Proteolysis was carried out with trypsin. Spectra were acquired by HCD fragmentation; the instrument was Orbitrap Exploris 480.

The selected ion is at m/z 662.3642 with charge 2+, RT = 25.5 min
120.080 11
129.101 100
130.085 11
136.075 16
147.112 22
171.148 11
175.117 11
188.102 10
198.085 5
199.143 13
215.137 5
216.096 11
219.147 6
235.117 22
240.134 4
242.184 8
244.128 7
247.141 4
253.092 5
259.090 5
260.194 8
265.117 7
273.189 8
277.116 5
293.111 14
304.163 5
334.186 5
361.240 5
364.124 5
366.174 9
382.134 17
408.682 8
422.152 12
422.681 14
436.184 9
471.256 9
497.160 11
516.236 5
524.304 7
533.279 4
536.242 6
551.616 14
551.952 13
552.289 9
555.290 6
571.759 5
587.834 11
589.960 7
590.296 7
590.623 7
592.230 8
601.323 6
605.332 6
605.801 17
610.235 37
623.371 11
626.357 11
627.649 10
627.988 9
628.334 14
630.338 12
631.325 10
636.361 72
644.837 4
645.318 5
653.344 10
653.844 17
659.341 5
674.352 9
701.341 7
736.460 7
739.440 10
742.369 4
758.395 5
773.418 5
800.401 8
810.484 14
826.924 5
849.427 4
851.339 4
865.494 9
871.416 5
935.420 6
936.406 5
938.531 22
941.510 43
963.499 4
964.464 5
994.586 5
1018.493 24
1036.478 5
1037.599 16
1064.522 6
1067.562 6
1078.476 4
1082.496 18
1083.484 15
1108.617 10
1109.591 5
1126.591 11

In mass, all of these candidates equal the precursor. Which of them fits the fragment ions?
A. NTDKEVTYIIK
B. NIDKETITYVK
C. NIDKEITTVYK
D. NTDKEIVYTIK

D = NTDKEIVYTIK.

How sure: 99%
Peak annotations:
| m/z | ion |
|---|---|
| 147.112 | y1 |
| 260.194 | y2 |
| 361.240 | y3 |
| 524.304 | y4 |
| 623.371 | y5 |
| 736.460 | y6 |
| 865.494 | y7 |
| 1108.617 | y9 |
| 605.332 | y10^2 |
| 216.096 | b2 |
| 701.341 | b6 |
| 800.401 | b7 |
| 1064.522 | b9 |
| 129.101 | y1-H2O |
| 130.085 | y1-NH3 |
| 242.184 | y2-H2O |
| 198.085 | b2-H2O |
| 188.102 | a2 |
| 653.344 | precursor-H2O^2 |
| 653.844 | precursor-NH3^2 |
| 136.075 | imm. Y |